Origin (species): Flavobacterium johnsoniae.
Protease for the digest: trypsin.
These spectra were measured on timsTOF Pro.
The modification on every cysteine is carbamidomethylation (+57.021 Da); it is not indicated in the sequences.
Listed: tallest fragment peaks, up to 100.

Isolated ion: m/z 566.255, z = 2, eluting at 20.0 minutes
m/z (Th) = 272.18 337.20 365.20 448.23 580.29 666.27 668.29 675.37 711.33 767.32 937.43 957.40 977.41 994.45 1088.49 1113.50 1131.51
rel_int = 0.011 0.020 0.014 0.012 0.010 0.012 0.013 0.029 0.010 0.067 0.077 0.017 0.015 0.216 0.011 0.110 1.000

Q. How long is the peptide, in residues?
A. Residue count: 10.

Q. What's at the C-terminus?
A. Arginine, R.

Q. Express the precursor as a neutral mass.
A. 1130.495 Da, found by subtracting 1.00728 from the m/z and multiplying the difference by 2.

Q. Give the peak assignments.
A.
- parent, 1131.51
- y9, 994.45
- y8, 937.43
- y6, 767.32
- a4, 337.20
- b9, 957.40
- b4, 365.20
- b5-18, 448.23
- y5, 666.27
- b7, 711.33
- b6, 580.29

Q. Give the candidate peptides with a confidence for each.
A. HGGITNMMDR
Chance of being right: 99%
Alternatives: none